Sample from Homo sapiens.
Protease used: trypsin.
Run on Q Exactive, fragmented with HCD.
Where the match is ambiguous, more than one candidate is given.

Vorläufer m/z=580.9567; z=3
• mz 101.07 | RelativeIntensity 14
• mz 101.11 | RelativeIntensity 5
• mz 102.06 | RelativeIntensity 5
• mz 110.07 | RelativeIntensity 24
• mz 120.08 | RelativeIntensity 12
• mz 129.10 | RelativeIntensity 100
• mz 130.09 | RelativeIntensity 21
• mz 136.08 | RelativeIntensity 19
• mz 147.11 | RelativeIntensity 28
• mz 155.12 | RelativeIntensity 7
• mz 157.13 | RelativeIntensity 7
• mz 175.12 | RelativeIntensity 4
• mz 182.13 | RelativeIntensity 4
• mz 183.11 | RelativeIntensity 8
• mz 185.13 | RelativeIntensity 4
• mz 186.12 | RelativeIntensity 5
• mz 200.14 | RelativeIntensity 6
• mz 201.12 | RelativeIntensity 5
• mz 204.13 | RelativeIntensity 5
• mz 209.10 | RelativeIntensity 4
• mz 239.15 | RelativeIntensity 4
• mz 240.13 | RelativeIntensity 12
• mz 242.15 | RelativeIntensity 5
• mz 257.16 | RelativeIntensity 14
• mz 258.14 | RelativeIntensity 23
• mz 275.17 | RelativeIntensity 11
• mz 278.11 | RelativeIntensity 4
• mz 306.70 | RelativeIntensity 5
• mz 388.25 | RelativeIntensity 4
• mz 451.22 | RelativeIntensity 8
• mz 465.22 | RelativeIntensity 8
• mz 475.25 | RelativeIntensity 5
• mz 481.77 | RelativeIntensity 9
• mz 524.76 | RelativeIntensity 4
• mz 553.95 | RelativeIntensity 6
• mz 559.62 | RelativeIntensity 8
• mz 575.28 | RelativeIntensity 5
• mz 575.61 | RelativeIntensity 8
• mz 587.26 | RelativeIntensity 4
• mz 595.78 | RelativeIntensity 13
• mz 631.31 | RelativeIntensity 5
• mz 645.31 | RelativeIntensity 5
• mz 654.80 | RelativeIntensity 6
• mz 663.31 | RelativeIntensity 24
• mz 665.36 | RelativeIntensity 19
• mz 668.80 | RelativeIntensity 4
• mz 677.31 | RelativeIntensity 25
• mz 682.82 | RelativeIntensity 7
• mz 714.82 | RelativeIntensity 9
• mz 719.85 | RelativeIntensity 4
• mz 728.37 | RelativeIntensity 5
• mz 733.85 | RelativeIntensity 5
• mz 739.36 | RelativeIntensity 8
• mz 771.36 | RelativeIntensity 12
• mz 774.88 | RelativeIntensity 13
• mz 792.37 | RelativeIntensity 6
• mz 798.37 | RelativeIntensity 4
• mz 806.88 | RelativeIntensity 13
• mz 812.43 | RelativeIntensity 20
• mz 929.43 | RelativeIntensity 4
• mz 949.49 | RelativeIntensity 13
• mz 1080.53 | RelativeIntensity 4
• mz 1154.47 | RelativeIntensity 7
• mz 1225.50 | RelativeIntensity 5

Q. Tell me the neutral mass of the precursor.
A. 1739.848 Da, which is the difference m/z − 1.00728 multiplied by 3.

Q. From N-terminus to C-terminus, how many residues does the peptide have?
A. 15 residues.

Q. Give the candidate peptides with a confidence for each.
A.
* KALSNM(ox)MHFGGYIQK (good)
* KALSNMM(ox)HFGGYIQK (speculative)

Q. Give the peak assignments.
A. y1 = 147.11; y2 = 275.17; y3 = 388.25; y6 = 665.36; y7 = 812.43; y8 = 949.49; y8(2+) = 475.25; y9 = 1080.53; y12(2+) = 714.82; y13(2+) = 771.36; y14(2+) = 806.88; b2 = 200.14; b7 = 792.37; b8 = 929.43; b8(2+) = 465.22; b11(2+) = 595.78; b12(2+) = 677.31; b13(2+) = 733.85; y1-H2O = 129.10; y1-NH3 = 130.09; y2-H2O = 257.16; y2-NH3 = 258.14; y12-CH4SO(2+) = 682.82; y13-CH4SO(2+) = 739.36; y14-CH4SO(2+) = 774.88; y14-NH3(2+) = 798.37; b2-H2O = 182.13; b2-NH3 = 183.11; b7-CH4SO = 728.37; b11-NH3(2+) = 587.26; b12-NH3(2+) = 668.80; a1 = 101.11; p-CH4SO(3+) = 559.62; p-NH3(3+) = 575.28; int(AL-CO) = 157.13; int(AL) = 185.13; int(LS) = 201.12; int(IQ) = 242.15; int(GGY) = 278.11; immonium Q = 101.07; immonium H = 110.07; immonium F = 120.08; immonium Y = 136.08; p-NH3(3+) M+1 = 575.61